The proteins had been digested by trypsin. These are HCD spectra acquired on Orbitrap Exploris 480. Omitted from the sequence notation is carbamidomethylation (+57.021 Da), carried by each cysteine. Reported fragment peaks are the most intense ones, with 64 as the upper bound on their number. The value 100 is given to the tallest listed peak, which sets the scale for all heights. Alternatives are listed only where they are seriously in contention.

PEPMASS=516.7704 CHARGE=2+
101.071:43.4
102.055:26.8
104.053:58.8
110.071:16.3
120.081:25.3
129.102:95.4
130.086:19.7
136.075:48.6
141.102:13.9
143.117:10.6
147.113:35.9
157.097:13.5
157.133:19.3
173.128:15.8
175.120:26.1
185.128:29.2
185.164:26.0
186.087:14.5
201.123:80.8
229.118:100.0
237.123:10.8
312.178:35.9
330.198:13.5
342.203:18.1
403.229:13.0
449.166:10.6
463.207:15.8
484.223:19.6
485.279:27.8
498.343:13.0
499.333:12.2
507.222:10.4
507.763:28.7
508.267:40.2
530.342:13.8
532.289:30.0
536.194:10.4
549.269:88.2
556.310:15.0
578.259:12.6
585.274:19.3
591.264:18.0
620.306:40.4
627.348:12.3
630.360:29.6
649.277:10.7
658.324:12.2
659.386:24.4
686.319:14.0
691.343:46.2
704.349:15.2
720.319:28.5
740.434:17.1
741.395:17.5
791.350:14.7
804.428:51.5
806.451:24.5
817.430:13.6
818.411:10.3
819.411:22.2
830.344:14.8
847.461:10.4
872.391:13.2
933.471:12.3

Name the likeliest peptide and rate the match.
VELAAPGM[+15.9949]TK
Confidence: near certain

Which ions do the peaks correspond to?
| m/z | ion |
|---|---|
| 147.113 | y1 +K |
| 549.269 | y5 |
| 620.306 | y6 +A |
| 691.343 | y7 +A |
| 804.428 | y8 +L |
| 933.471 | y9 +E |
| 229.118 | b2 +VE |
| 342.203 | b3 +L |
| 129.102 | y1-H2O |
| 130.086 | y1-NH3 |
| 556.310 | y6-CH4SO |
| 627.348 | y7-CH4SO |
| 740.434 | y8-CH4SO |
| 201.123 | a2 |
| 507.763 | parent-H2O(2+) |
| 102.055 | immonium E |
| 104.053 | immonium M |
Apparently also in the isolation window: APM[+15.9949]YVVGETTGDHR [z=3] - y1 175.120, y2 312.178, y4 484.223, b5 578.259, y5 585.274, y6 686.319, y8 872.391